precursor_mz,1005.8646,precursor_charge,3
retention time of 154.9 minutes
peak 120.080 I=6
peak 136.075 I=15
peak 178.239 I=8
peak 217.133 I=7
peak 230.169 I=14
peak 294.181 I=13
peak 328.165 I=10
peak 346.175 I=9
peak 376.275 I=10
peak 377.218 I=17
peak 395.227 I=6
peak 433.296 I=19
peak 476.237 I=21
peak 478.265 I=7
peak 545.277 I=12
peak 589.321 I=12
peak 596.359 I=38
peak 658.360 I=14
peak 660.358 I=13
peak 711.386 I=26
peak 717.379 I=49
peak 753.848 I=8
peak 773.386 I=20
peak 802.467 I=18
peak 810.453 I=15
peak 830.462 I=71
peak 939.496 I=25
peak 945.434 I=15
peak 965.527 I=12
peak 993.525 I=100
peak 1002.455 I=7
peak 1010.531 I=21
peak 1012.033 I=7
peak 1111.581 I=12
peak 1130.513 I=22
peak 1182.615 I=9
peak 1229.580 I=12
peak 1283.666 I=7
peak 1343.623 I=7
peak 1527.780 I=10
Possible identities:
* [TMT6plex]-MDIAGIYPPVTTPFTATAEVDYGK[TMT6plex] | 99%
PTMs: a TMT 6/10/11-plex tag on the N-terminus and a TMT 6/10/11-plex tag on K24
Monoisotopic mass: 3014.5717 Da
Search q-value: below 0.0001
Protein: 4-hydroxy-2-oxoglutarate aldolase, mitochondrial (HOGA1, A0ABI7Y803)
Organism: Felis catus
Fragment matches: 120.080 (imm F); 136.075 (imm Y); 230.169 (tag ion); 294.181 (int. PPV); 328.165 (int. TPF-H2O); 346.175 (int. TPF); 376.275 (y1); 395.227 (int. PPVT); 433.296 (y2); 476.237 (b2); 589.321 (b3); 596.359 (y3); 660.358 (b4); 711.386 (y4); 717.379 (b5); 802.467 (a6); 810.453 (y5); 830.462 (b6); 939.496 (y6); 965.527 (a7); 993.525 (b7); 1010.531 (y7); 1012.033 (y17²⁺); 1111.581 (y8); 1182.615 (y9); 1283.666 (y10); 1527.780 (y12)

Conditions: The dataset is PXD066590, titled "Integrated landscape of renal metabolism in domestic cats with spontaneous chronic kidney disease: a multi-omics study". Species: Felis catus. Digestion: trypsin. Spectra from Orbitrap Fusion Lumos.